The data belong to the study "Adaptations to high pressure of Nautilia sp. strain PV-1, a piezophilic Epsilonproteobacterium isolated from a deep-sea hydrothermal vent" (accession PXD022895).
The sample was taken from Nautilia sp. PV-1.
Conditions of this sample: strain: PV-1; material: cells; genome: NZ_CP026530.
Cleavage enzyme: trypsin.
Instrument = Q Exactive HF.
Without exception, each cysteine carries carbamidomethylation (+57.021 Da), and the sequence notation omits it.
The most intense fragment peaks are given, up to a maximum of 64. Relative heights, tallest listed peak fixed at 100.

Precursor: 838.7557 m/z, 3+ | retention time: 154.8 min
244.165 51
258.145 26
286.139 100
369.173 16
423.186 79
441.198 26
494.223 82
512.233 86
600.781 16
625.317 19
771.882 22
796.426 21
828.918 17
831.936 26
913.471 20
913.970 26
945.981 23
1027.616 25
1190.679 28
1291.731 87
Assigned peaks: [(600.781, "y10++"), (771.882, "y14++"), (441.198, "b4"), (512.233, "b5"), (625.317, "b6"), (423.186, "b4-H2O"), (494.223, "b5-H2O"), (258.145, "int IGS")]
Leading candidate: (pyro)-QIDTALYAIGSVVGPHPFPM(ox)M(ox)VR
Probability: 60%
Observed mass: 2513.245 Da